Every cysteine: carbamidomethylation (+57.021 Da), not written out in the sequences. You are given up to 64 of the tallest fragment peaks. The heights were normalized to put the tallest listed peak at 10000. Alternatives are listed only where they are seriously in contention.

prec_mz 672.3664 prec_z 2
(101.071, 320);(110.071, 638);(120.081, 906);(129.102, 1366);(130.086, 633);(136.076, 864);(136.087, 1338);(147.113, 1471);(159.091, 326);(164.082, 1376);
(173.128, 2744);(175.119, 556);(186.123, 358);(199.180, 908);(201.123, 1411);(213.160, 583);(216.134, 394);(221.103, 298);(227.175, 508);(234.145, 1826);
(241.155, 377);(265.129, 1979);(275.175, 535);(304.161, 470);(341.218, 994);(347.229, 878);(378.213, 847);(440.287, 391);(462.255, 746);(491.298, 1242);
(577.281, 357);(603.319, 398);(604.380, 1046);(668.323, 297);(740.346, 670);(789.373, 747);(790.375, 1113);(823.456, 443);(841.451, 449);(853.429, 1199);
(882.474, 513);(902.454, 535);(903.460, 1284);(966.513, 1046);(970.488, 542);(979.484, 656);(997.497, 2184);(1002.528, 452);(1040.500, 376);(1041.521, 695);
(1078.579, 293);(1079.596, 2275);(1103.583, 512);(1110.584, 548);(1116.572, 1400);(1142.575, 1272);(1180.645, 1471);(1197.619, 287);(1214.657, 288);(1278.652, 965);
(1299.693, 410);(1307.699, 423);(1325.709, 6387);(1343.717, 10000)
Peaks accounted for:
* 147.11 = y1
* 234.15 = y2
* 347.23 = y3
* 462.26 = y4
* 577.28 = y5
* 740.35 = y6
* 853.43 = y7
* 966.51 = y8
* 1079.60 = y9
* 1180.65 = y10
* 164.08 = b1
* 265.13 = b2
* 378.21 = b3
* 491.30 = b4
* 604.38 = b5
* 882.47 = b7
* 997.50 = b8
* 1110.58 = b9
* 1197.62 = b10
* 129.10 = y1-H2O
* 130.09 = y1-NH3
* 216.13 = y2-H2O
* 979.48 = b8-H2O
* 136.09 = a1
* 1343.72 = parent
* 110.07 = immonium H
* 136.08 = immonium Y
Rank 1: (+26)-HTLIIYDDLSK [likely]
Neutral mass: 1342.718 Da

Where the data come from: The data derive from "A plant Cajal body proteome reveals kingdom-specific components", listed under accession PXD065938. Organism(s): Nicotiana benthamiana. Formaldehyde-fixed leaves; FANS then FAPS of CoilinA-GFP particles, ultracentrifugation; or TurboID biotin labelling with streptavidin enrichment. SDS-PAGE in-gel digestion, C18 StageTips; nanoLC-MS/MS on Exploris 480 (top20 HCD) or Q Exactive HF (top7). Conditions of this sample: material: leaf nuclear fractions and isolated Cajal bodies; extract: fluorescence-activated sorted nuclei and particles, crosslink reversed; method: label-free, Orbitrap Exploris 480, top20 HCD; pooled peak list. Enzyme used for proteolysis: trypsin. Fragments with a clear isotope pattern were recalculated as singly charged ions.